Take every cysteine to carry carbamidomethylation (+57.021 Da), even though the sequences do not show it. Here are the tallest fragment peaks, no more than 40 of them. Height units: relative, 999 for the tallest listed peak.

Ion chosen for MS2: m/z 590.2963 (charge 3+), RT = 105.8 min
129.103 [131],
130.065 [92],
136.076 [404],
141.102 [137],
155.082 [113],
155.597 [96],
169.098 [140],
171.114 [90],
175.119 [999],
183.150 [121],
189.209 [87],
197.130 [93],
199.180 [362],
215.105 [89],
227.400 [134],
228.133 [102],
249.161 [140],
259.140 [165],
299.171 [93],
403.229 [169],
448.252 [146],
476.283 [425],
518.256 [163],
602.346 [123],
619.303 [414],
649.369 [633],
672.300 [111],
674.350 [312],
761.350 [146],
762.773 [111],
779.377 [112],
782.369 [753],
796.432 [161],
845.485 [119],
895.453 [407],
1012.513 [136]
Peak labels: y1 (175.119); y3 (403.229); y4 (518.256); y5 (619.303); y6 (782.369); y7 (895.453); b8 (761.350); b7-H2O (672.300); int VA (171.114); int AGV (228.133); int AGVA (299.171); immonium Y (136.076)
Top candidate: FEDAGVAAIIYTDIDR
Est. probability: 90%
Formula: C79H121N19O27
Matched intensity: 48%
Bonds covered: 7 of 15
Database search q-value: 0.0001
Source protein: 1-(5-phosphoribosyl)-5-[(5-phosphoribosylamino)methylideneamino] imidazole-4-carboxamide isomerase (hisA, A1B387)
Residues: 155-170
Protein's organism: Paracoccus denitrificans

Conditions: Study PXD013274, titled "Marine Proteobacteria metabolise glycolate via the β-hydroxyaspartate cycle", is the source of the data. This sample is of Paracoccus denitrificans PD1222 origin. Experimental condition: strain: PD1222; material: cells; time: mid-exponential phase; extract: SDS lysate, tryptic peptides (SP3). Digestion enzyme: trypsin. MS/MS acquired on Q Exactive.